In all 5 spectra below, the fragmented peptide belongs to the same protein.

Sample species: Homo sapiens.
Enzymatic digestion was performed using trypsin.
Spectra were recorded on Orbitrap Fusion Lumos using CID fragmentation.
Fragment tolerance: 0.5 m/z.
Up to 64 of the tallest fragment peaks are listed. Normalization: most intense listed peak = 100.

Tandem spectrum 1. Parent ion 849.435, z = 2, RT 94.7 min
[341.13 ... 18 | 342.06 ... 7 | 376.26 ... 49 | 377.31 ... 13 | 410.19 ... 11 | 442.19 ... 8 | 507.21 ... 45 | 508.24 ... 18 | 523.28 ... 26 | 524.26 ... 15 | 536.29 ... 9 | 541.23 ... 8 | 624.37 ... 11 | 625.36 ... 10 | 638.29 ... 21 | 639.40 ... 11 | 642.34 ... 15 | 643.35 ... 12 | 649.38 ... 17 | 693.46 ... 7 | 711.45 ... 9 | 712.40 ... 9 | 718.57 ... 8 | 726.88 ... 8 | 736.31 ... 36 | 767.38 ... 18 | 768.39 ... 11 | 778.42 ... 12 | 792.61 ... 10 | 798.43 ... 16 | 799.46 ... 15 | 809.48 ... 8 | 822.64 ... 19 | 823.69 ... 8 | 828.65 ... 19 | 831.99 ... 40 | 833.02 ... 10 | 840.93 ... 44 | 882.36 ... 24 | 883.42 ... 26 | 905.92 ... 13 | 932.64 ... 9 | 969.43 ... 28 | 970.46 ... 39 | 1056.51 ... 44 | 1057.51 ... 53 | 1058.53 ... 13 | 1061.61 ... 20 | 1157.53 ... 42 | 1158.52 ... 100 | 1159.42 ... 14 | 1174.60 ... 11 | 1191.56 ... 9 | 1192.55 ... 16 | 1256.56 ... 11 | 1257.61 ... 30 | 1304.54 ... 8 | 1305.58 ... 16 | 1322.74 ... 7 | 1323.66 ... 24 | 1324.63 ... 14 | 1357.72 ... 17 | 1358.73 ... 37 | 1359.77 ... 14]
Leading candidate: NLLTVTSSDEMMK[TMT6plex] - 0.99
Matched peaks: 341.13 [b3], 376.26 [y1], 377.31 [y1 isotope], 442.19 [b4], 507.21 [y2], 508.24 [y2 isotope], 523.28 [b5-H2O], 541.23 [b5], 624.37 [b6-H2O], 638.29 [y3], 639.40 [y3 isotope], 642.34 [b6], 711.45 [b7-H2O], 712.40 [b7-NH3], 726.88 [y11-H2O^2], 736.31 [y11^2], 767.38 [y4], 768.39 [y4 isotope], 792.61 [y12^2], 798.43 [b8-H2O], 882.36 [y5], 969.43 [y6], 1056.51 [y7], 1157.53 [y8], 1174.60 [b11-NH3], 1191.56 [b11], 1256.56 [y9], 1304.54 [b12-H2O], 1305.58 [b12-NH3], 1322.74 [b12], 1357.72 [y10]

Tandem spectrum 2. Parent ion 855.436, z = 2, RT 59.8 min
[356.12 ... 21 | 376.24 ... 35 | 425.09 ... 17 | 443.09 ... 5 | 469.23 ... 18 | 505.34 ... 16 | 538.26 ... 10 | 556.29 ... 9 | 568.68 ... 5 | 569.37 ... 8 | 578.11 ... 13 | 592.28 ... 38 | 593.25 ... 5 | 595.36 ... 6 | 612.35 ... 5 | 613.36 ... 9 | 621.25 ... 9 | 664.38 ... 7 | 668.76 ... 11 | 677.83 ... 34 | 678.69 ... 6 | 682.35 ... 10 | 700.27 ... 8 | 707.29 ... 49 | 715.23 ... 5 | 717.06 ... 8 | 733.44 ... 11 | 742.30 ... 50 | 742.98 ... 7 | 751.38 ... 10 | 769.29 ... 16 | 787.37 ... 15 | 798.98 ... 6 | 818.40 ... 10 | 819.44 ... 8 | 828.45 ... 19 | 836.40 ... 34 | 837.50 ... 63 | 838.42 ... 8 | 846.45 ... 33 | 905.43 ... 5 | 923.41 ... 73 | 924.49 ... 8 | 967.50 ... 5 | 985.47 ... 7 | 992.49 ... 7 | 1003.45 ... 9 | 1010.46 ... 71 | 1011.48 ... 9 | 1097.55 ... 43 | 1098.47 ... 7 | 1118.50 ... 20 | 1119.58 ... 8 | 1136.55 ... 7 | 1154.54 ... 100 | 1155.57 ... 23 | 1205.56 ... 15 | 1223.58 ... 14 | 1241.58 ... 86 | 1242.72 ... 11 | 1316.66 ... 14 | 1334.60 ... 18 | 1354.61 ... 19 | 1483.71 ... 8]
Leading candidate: ILELSGSSSEDSEK[TMT6plex] - 0.99
Matched peaks: 356.12 [b3], 376.24 [y1], 469.23 [b4], 505.34 [y2], 538.26 [b5-H2O], 556.29 [b5], 568.68 [y9-H2O^2], 592.28 [y3], 593.25 [y3 isotope], 595.36 [b6-H2O], 612.35 [y10-H2O^2], 613.36 [b6], 621.25 [y10^2], 668.76 [y11-H2O^2], 677.83 [y11^2], 682.35 [b7-H2O], 700.27 [b7], 707.29 [y4], 733.44 [y12-H2O^2], 742.30 [y12^2], 787.37 [b8], 798.98 [y13^2], 818.40 [y5-H2O], 836.40 [y5], 846.45 [prec-H2O^2], 905.43 [y6-H2O], 923.41 [y6], 924.49 [y6 isotope], 985.47 [b10-H2O], 992.49 [y7-H2O], 1003.45 [b10], 1010.46 [y7], 1011.48 [y7 isotope], 1097.55 [y8], 1098.47 [y8 isotope], 1118.50 [b11], 1119.58 [b11 isotope], 1136.55 [y9-H2O], 1154.54 [y9], 1155.57 [y9 isotope], 1205.56 [b12], 1223.58 [y10-H2O], 1241.58 [y10], 1242.72 [y10 isotope], 1316.66 [b13-H2O], 1334.60 [b13], 1354.61 [y11], 1483.71 [y12]

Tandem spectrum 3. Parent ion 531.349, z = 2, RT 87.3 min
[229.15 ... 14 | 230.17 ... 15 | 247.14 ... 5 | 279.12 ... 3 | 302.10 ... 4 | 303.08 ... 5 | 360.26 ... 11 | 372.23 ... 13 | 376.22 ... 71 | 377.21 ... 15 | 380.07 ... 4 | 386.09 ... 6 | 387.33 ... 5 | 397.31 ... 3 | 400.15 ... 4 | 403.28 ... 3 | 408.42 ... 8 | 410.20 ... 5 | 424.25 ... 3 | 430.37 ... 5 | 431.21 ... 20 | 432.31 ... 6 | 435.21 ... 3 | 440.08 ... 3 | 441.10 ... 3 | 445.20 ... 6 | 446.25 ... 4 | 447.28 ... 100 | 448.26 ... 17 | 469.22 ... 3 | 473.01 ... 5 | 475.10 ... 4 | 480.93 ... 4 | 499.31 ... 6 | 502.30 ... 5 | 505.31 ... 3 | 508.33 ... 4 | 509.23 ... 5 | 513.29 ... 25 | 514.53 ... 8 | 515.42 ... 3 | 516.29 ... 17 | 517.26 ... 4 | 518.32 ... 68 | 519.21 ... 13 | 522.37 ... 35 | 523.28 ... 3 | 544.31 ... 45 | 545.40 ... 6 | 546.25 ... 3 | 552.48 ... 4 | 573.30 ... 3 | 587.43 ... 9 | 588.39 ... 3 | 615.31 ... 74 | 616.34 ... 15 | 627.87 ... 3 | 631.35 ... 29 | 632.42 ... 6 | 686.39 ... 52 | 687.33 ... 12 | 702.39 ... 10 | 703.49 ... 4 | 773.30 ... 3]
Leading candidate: VFLALAAK[TMT6plex] - 0.99
Matched peaks: 229.15 [b2-H2O], 247.14 [b2], 360.26 [b3], 376.22 [y1], 377.21 [y1 isotope], 403.28 [a4], 431.21 [b4], 432.31 [b4 isotope], 447.28 [y2], 448.26 [y2 isotope], 516.29 [a5], 518.32 [y3], 519.21 [y3 isotope], 522.37 [prec-H2O^2], 544.31 [b5], 545.40 [b5 isotope], 615.31 [b6], 616.34 [b6 isotope], 631.35 [y4], 632.42 [y4 isotope], 686.39 [b7], 687.33 [b7 isotope], 702.39 [y5], 703.49 [y5 isotope]

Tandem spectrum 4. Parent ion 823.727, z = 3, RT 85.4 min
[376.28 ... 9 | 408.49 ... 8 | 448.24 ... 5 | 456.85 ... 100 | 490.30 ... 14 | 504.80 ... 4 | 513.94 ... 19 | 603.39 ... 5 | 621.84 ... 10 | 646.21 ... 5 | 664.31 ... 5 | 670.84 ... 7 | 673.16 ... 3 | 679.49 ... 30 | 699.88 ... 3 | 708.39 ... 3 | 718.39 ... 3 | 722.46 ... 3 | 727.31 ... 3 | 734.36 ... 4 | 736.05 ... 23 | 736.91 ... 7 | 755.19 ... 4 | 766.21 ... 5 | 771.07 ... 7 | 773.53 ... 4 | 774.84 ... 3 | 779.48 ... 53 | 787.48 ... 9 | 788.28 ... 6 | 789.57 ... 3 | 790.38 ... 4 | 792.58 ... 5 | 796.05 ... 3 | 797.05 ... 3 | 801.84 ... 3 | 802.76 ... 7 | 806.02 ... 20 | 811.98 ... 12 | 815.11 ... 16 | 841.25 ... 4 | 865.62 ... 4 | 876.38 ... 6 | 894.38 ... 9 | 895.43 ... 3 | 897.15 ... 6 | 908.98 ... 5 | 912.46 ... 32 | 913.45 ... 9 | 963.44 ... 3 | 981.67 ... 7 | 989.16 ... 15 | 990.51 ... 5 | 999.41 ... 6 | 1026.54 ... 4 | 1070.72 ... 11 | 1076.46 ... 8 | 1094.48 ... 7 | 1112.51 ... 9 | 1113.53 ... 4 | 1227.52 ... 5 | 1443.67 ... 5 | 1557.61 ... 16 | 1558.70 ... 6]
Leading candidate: SLEYC[Carbamidomethyl]STASIDSENPPDLNK[TMT6plex] - 0.99
Matched peaks: 376.28 [y1], 456.85 [y6^2 or b8^2], 490.30 [y2], 513.94 [y7^2], 603.39 [y3], 621.84 [y9^2], 679.49 [y10^2], 718.39 [y4], 722.46 [b13^2], 736.05 [y11^2], 779.48 [b14^2 or y12^2], 806.02 [y13-H2O^2], 815.11 [y13^2], 841.25 [b7], 865.62 [y14^2], 876.38 [b16^2], 894.38 [b8-H2O], 895.43 [b8-H2O isotope], 908.98 [y15^2], 912.46 [y6 or b8], 989.16 [y16^2], 990.51 [b18^2], 999.41 [b9], 1026.54 [y7], 1070.72 [y17^2], 1094.48 [b10-H2O], 1112.51 [b10], 1113.53 [b10 isotope], 1227.52 [b11], 1443.67 [b13], 1557.61 [b14], 1558.70 [b14 isotope]

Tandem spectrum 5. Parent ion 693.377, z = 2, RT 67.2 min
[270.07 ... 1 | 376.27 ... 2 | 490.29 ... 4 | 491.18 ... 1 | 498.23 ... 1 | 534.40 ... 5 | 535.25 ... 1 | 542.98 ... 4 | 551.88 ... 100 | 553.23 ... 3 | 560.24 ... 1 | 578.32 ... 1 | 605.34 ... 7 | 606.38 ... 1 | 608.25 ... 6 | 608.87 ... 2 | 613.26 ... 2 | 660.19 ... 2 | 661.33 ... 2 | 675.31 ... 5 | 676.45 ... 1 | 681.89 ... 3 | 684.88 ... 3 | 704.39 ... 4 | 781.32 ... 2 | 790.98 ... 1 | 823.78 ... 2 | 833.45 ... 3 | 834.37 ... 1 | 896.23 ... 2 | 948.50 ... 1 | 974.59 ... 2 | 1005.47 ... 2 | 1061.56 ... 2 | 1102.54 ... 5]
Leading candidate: LGLPGDEVDNK[TMT6plex] - 0.99
Matched peaks: 376.27 [y1], 490.29 [y2], 491.18 [y2 isotope], 551.88 [y8^2], 553.23 [b6], 605.34 [y3], 606.38 [y3 isotope], 608.25 [y9^2], 704.39 [y4], 833.45 [y5], 834.37 [y5 isotope], 1005.47 [y7], 1102.54 [y8]

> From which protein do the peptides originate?
DNA-dependent protein kinase catalytic subunit (PRKDC, P78527).